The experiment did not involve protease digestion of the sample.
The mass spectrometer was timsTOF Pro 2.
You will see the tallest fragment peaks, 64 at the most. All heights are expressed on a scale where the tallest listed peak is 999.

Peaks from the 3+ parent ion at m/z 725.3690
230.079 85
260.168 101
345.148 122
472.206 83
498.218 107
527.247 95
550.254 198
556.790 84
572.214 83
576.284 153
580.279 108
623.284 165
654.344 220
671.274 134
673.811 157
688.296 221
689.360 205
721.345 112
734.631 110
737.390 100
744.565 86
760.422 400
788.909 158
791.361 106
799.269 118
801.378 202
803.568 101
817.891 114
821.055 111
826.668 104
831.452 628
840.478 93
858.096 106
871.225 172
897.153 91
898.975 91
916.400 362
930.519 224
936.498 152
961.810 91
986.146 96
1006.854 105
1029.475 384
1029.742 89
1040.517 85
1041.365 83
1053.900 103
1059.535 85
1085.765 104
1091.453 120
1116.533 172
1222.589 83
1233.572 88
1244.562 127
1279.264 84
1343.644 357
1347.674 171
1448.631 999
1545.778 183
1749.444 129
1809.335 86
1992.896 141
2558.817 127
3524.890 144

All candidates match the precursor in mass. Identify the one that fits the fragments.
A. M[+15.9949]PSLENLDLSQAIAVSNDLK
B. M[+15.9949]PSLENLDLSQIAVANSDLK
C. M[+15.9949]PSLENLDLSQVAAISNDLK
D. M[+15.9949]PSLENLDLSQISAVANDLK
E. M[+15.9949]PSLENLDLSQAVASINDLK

Choice C (M[+15.9949]PSLENLDLSQVAAISNDLK). Matched b and y ion counts: 8 for A, 8 for B, 12 for C, 7 for D and 9 for E.

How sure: 0.98
Interpreted peaks:
- 831.452: y8+
- 760.422: y7+
- 1029.475: b9+
- 916.400: b8+
- 1343.644: b12+
- 930.519: y9+
- 688.296: b6+
- 654.344: int(PSLENL)
- 689.360: y6+
- 801.378: b7+
- 1116.533: b10+
- 576.284: y5+
- 671.274: b6-NH3+
- 1244.562: b11+
- 472.206: int(ENLD)